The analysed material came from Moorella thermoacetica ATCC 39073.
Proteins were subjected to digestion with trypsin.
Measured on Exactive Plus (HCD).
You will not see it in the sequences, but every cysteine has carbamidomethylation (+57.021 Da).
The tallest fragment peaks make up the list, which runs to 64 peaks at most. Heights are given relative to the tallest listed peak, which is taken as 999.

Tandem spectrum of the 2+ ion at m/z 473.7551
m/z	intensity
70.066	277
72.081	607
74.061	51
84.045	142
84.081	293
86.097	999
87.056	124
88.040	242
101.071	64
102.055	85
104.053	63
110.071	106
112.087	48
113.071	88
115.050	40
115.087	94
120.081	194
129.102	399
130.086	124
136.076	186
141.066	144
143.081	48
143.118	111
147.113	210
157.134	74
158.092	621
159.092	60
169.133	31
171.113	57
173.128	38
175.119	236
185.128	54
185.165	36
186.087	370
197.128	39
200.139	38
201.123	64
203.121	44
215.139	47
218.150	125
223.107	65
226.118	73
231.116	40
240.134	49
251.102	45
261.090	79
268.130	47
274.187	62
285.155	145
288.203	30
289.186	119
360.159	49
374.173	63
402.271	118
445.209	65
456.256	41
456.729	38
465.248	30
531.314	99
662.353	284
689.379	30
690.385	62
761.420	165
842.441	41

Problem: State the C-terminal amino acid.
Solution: Lysine (K).

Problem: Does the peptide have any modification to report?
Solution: Negative.

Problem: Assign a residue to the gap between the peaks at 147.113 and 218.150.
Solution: Measured gap 71.037 versus residue mass 71.037: a match to alanine (A).

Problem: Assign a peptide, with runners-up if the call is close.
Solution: NAVMELAAK
Posterior probability: 0.99

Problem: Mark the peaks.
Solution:
72.081 → V immonium
84.045 → E-H2O immonium
84.081 → K-NH3 immonium
86.097 → L/I immonium
87.056 → a1
102.055 → E immonium
104.053 → M immonium
115.087 → internal AA-CO
129.102 → y1-H2O
130.086 → y1-NH3
143.081 → internal AA
143.118 → internal AV-CO
147.113 → y1
157.134 → internal LA-CO
158.092 → a2
171.113 → internal AV
185.128 → internal LA
186.087 → b2
200.139 → y2-H2O
201.123 → y2-NH3
203.121 → internal VM-CO
218.150 → y2
231.116 → internal VM
261.090 → internal ME
268.130 → b3-NH3
285.155 → b3
289.186 → y3
360.159 → internal VME
374.173 → internal MEL
402.271 → y4
445.209 → internal MELA
531.314 → y5
662.353 → y6
761.420 → y7